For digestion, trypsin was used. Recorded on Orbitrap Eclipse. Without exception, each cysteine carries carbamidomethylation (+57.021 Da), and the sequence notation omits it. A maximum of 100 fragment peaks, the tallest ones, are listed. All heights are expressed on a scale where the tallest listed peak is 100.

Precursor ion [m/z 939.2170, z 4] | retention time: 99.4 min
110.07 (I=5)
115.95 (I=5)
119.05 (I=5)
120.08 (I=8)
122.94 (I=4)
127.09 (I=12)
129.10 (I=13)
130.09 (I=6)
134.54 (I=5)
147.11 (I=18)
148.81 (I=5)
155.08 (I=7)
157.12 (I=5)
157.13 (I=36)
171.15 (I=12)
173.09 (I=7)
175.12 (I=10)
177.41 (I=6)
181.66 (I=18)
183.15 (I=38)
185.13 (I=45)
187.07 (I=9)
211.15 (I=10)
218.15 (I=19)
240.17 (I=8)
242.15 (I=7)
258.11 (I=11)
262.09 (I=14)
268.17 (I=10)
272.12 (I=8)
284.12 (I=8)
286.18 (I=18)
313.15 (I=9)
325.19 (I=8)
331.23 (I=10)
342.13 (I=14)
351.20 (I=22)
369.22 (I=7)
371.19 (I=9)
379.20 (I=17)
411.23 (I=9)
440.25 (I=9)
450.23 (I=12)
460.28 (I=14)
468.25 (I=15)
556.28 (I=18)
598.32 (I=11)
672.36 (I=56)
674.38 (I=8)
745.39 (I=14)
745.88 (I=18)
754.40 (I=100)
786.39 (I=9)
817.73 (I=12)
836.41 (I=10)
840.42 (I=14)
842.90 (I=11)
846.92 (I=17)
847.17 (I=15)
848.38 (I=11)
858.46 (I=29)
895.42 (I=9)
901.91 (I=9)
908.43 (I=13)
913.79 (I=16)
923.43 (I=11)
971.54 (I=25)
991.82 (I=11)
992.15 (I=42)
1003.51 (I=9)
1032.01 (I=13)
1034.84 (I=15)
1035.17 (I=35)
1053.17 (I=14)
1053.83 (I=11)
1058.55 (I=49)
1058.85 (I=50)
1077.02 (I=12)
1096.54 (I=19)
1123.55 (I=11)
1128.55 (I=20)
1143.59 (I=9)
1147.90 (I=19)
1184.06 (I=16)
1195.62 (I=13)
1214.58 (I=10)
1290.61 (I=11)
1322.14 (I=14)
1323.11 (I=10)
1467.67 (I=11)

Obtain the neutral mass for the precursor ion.
By the relation M = (m/z − 1.00728) × 4, M is 3752.839 Da.

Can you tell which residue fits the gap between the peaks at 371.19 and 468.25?
Spacing 97.06 -> proline (P), residue mass 97.05.

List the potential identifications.
LAEGPIAESFGYADRNPPVFDPNTHSISVPDELAK - near certain

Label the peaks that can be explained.
147.11: y1, 218.15: y2, 331.23: y3, 460.28: y4, 672.36: y6, 858.46: y8, 971.54: y9, 1195.62: y11, 598.32: y11^2+, 754.40: y14^2+, 1032.01: y19^2+, 840.42: y23^3+, 913.79: y25^3+, 991.82: y27^3+, 1034.84: y28^3+, 1128.55: y31^3+, 185.13: b2, 371.19: b4, 468.25: b5, 129.10: y1-18, 130.09: y1-17, 745.39: y14-18^2+, 745.88: y14-17^2+, 450.23: b5-18, 157.13: a2, 286.18: a3, 440.25: a5, 127.09: int GP-28, 155.08: int GP, 183.15: int PI-28, 187.07: int EG, 211.15: int PI, 258.11: int AEG, 268.17: int GPI, 284.12: int EGP, 342.13: int PDE, 411.23: int PIAE, 556.28: int PPVFD, 110.07: Imm-H, 120.08: Imm-F

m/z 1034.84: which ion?
m/z 1034.84 is assigned as y28^3+, that is, the last 28 residues (ESFGYADRNPPVFDPNTHSISVPDELAK), charge 3+.